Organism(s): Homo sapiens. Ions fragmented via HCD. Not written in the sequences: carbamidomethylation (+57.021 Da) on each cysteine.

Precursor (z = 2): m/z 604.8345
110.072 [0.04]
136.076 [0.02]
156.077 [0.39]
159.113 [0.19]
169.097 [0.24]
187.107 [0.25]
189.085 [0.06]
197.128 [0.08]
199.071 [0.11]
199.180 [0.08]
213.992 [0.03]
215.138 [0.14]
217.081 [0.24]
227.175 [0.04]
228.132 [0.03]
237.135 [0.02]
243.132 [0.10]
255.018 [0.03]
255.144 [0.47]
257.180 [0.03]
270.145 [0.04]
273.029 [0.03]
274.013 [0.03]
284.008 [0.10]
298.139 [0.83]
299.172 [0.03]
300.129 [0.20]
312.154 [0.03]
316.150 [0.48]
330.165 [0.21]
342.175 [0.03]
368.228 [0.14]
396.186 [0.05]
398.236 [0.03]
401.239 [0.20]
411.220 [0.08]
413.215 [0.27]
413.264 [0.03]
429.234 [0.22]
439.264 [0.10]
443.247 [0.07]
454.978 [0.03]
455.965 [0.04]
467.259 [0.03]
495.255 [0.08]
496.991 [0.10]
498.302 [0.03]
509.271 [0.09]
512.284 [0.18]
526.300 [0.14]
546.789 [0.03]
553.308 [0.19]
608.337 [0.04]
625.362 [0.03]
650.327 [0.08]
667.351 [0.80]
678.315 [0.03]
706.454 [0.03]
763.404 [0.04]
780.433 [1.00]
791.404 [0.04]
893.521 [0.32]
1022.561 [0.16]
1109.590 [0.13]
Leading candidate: VSEIINNAIVH
Chance of being right: 0.99
Next best: none found
Modified residues: none | Formula: C53H89N15O17 | Precursor error: -1.4 ppm | Bond coverage: 10 of 10 | Organism: Homo sapiens | Observed mass: 1207.654 Da | Stretches of unproven order: none
Ions assigned: 780.433 y(7); 298.139 b(3)-H2O; 667.351 y(6); 316.150 b(3); 255.144 y(2); 156.077 y(1); 893.521 y(8); 413.215 int INNA; 187.107 b(2); 169.097 b(2)-H2O; 217.081 int SE; 429.234 b(4); 330.165 int SEI; 401.239 a(4); 300.129 int NNA; 159.113 a(2); 553.308 y(5); 1022.561 y(9); 215.138 int EI-CO; 368.228 y(3); 1109.590 y(10); 199.071 int SE-H2O; 439.264 y(4); 243.132 int EI; 411.220 b(4)-H2O; 650.327 y(6)-NH3; 199.180 int II-CO; 443.247 int SEII; 189.085 int SE-CO; 227.175 int II; 110.072 Imm-H; 763.404 y(7)-NH3; 299.172 int NAI; 398.236 int NAIV; 228.132 int IN; 342.175 int INN; 312.154 int SEI-H2O; 546.789 y(10)-NH3^2; 237.135 y(2)-H2O